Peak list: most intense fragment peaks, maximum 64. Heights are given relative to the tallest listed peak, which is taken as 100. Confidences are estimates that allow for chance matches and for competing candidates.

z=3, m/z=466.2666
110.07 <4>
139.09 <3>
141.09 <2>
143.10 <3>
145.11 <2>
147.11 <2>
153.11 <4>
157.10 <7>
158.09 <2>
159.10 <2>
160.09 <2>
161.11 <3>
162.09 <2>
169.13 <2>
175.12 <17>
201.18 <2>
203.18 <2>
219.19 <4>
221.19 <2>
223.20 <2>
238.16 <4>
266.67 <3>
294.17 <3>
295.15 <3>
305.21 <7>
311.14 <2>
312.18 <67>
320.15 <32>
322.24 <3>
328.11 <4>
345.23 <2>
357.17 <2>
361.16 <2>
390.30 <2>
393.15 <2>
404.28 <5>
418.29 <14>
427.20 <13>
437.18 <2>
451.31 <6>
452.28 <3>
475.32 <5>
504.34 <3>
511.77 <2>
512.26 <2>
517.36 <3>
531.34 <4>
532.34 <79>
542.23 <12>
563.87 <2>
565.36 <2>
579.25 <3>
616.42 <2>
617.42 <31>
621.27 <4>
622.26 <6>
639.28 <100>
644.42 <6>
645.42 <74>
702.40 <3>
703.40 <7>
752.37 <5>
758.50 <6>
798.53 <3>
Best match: [+304.2054]-LGGLIPDDHR - 0.99
Molecular formula: C54[13C]7H101N18[15N]O18 | Precursor mass error: +0.2 ppm | Explained intensity: 80% | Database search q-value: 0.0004 | Protein: Uncharacterized protein (PHATRDRAFT_37608, B7G391) | Species: Phaeodactylum tricornutum | Measured neutral mass: 1395.778 Da | Order not shown by the fragments: none
Matched peaks: 110.07 [immonium H], 158.09 [y(1)-NH3], 175.12 [y(1)], 294.17 [y(2)-H2O], 295.15 [y(2)-NH3], 311.14 [y(5)-H2O^2+], 312.18 [y(2)], 320.15 [y(5)^2+], 328.11 [int(PDD)], 390.30 [a(1)], 418.29 [b(1)], 427.20 [y(3)], 475.32 [b(2)], 504.34 [a(3)], 532.34 [b(3)], 542.23 [y(4)], 617.42 [a(4)], 621.27 [y(5)-H2O], 622.26 [y(5)-NH3], 639.28 [y(5)], 645.42 [b(4)], 752.37 [y(6)], 758.50 [b(5)]

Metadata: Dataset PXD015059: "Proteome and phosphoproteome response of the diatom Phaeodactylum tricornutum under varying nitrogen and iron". The sample was taken from Phaeodactylum tricornutum. Sample conditions: material: cells. Digestion was done with trypsin. Spectra from LTQ Orbitrap Velos.